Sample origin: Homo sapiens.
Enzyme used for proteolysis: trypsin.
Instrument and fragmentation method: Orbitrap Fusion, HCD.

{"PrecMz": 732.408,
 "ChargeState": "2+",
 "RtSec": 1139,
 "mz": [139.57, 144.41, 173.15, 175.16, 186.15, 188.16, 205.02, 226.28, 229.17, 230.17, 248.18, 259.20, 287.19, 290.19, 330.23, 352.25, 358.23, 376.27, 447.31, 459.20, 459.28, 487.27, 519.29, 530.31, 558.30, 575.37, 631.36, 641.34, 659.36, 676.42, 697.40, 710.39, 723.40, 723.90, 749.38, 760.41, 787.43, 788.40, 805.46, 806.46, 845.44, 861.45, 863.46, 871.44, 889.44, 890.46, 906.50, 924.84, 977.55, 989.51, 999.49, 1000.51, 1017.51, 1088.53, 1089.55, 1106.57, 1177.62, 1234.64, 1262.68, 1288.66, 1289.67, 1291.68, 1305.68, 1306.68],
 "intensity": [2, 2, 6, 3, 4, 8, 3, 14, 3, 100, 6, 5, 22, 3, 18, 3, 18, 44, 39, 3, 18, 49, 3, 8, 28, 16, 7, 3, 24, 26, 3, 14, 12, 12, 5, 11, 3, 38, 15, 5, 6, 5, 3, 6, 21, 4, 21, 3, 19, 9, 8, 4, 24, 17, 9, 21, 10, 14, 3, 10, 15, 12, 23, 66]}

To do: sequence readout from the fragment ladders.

From precursor m/z 732.408 and charge 2+, the neutral mass comes to 1462.801 Da.

y series, C-terminal residue first, counted from water plus a proton (19.018):
y1 376.27: +357.25 = K(+229.16)
y2 447.31: +71.04 = A
y3 575.37: +128.06 = Q
y4 676.42: +101.05 = T
y5 805.46: +129.04 = E
y6 906.50: +101.04 = T
y7 977.55: +71.05 = A
y8 1106.57: +129.02 = E
y9 1177.62: +71.05 = A
Last y -> MH+ (whole peptide): 286.19 = G with the terminal +229.16

The b-ion series, read from the N-terminus, with a start of 1.007 (one proton):
b1 287.19: +286.18 = G with the terminal +229.16
b2 358.23: +71.04 = A
b3 487.27: +129.04 = E
b4 558.30: +71.03 = A
b5 659.36: +101.06 = T
b6 788.40: +129.04 = E
b7 889.44: +101.04 = T
b8 1017.51: +128.07 = Q
b9 1088.53: +71.02 = A
Interval from the last b ion to the full peptide (MH+ less H2O): 357.27 = K(+229.16)

The spectrum is assigned to [+229.1629]-GAEATETQAK[+229.1629], calculated mass 1462.803 Da.

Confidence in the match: secure
Peak annotations: intact tag at 230.17, b3 at 487.27, y1 at 376.27, y2 at 447.31, b6 at 788.40, b4 at 558.30, y4 at 676.42, b8 at 1017.51, b5 at 659.36, b1 at 287.19, y6 at 906.50, b7 at 889.44, y8 at 1106.57, y7 at 977.55, a2 at 330.23, b2 at 358.23, a3 at 459.28, b9 at 1088.53, y3 at 575.37, y5 at 805.46, prec-NH3^2 at 723.90, prec-H2O^2 at 723.40, a6 at 760.41, y9 at 1177.62, y8-NH3 at 1089.55, a8 at 989.51, a4 at 530.31, b8-H2O at 999.49, a5 at 631.36, b7-H2O at 871.44, a1 at 259.20, a7 at 861.45, b5-H2O at 641.34